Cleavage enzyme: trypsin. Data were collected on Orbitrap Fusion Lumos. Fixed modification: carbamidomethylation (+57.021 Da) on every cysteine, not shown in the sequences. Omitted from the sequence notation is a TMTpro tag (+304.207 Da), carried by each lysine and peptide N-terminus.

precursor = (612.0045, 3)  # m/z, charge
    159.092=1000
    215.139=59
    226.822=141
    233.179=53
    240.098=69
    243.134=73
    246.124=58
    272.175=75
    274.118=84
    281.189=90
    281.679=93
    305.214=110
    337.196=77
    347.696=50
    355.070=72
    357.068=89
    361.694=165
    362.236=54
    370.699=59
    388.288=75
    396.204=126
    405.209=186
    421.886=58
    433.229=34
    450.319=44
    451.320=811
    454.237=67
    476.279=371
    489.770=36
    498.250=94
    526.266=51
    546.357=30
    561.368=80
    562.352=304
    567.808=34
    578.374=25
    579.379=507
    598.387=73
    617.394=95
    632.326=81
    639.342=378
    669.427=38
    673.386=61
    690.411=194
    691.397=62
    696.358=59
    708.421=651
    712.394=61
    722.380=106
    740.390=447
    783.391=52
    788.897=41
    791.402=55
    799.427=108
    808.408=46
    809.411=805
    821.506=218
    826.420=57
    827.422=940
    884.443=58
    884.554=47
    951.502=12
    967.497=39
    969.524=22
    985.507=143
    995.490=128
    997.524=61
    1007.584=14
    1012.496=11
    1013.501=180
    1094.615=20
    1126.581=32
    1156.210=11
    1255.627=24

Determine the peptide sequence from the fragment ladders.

The neutral mass of the precursor (m/z 612.0045, 3+) is 1832.992 Da.

y ladder, read from the C-terminal end, beginning with water plus a proton (19.018):
y1 451.320: +432.302 = K(+304.21)
y2 579.379: +128.059 = Q
y3 708.421: +129.042 = E
y4 821.506: +113.085 = L/I
y5 1007.584: +186.078 = W
y6 1094.615: +87.031 = S
Mass difference, last y ion to MH+: 739.38 = a gap, left open

b-ion series, N-terminus onward, starting at 1.007 (a proton):
b1 362.236: +361.229 = G with the terminal +304.21
b2 476.279: +114.043 = N
b3 639.342: +163.063 = Y
b4 740.390: +101.048 = T
b5 827.422: +87.032 = S
b6 1013.501: +186.079 = W
b7 1126.581: +113.080 = L/I
b8 1255.627: +129.046 = E
From the final b ion to the full peptide (MH+, water subtracted): 560.36 = possibly K(+304.21) + Q (order not shown)

The sequence assigned to this spectrum is GNYTSWLEQK, and its computed mass is 1832.992 Da. The ladders do not distinguish L from I.

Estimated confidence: confident, 99%
Ion assignments: W immonium (159.092), internal LE-28 (215.139), internal LE (243.134), internal SW-28 (246.124), internal SW (274.118), y2-17^2+ (281.679), tag ion (305.214), b1 (362.236), y1 (451.320), b2 (476.279), y2-18 (561.368), y2-17 (562.352), y2 (579.379), b3 (639.342), y3-18 (690.411), y3-17 (691.397), y3 (708.421), a4 (712.394), b4-18 (722.380), b4 (740.390), a5 (799.427), b5-18 (809.411), y4 (821.506), b5 (827.422), a6 (985.507), b6-18 (995.490), y5 (1007.584), b6 (1013.501), y6 (1094.615), b7 (1126.581), b8 (1255.627)